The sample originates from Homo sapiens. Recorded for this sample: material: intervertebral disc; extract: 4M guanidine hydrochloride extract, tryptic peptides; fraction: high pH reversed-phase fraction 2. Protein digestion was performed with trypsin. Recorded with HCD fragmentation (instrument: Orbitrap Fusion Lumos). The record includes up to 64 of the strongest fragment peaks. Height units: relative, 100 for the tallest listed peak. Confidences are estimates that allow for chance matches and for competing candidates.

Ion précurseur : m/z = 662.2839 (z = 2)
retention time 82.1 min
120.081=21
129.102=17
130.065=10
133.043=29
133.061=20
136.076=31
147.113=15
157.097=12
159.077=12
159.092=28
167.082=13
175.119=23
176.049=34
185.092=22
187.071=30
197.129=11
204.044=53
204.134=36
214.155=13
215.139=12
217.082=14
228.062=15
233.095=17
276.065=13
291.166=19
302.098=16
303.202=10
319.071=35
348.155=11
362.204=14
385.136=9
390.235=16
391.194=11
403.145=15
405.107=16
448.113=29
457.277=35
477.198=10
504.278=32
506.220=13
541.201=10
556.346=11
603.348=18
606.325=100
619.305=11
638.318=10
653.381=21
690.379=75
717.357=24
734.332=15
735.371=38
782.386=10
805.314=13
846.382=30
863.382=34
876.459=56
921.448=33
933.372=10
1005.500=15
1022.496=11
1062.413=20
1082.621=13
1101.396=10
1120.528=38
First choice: (carb)-C(cam)DEWSVNSVGK (prob. 90%)
Mods: carbamylation on the N-terminus and carbamidomethylation on C1
Monoisotopic mass: 1322.5561 Da
Matched intensity: 38%
Bonds covered: 10 of 10
Order taken from the database: none
Peak assignments:
y1-H2O 129.102
immonium C(cam) 133.043
y1 147.113
immonium W 159.092
a1 176.049
b1 204.044
y2 204.134
y3 303.202
b2 319.071
y4 390.235
b3 448.113
y5 504.278
y6 603.348
y7 690.379
y8 876.459
y9 1005.500
y10 1120.528